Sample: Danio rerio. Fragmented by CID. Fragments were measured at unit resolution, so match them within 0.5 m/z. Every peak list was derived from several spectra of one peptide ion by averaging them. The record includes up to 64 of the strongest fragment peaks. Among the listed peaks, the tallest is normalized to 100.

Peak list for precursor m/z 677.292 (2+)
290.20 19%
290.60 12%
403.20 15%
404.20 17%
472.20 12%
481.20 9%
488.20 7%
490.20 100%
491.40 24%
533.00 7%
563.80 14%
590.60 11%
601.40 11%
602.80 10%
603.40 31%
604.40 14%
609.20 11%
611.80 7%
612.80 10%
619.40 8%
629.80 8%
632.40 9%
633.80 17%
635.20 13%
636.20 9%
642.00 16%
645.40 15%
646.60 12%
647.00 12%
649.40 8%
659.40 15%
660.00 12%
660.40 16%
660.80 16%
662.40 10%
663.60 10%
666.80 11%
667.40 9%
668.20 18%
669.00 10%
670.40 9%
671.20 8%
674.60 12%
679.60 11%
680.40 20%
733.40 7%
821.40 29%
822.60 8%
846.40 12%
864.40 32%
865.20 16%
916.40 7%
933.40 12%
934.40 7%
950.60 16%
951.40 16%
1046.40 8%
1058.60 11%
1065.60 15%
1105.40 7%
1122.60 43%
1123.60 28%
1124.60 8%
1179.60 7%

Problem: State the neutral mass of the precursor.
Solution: The neutral mass is 1352.569 Da, from (m/z − 1.00728) × 2.

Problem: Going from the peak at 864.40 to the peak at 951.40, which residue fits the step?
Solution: The spacing comes out at 87.00. That corresponds to serine (S), residue mass 87.03.

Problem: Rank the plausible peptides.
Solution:
1. AC[Carbamidomethyl]GDEM[Oxidation]ALSIDR | 0.99

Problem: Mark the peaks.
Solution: 290.20 y2 | 403.20 y3 | 490.20 y4 | 603.40 y5 | 821.40 y7 | 950.60 y8 | 1065.60 y9 | 1122.60 y10 | 642.00 y11 2+ | 404.20 b4 | 680.40 b6 | 864.40 b8 | 951.40 b9 | 1179.60 b11 | 1105.40 y10-NH3 | 733.40 b7-H2O | 846.40 b8-H2O | 933.40 b9-H2O | 1046.40 b10-H2O | 668.20 precursor-H2O 2+ | 491.40 y4 M+1 | 604.40 y5 M+1 | 822.60 y7 M+1 | 1123.60 y10 M+1

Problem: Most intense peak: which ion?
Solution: m/z 490.20 is due to y4, that is, the last 4 residues (SIDR), charge 1+.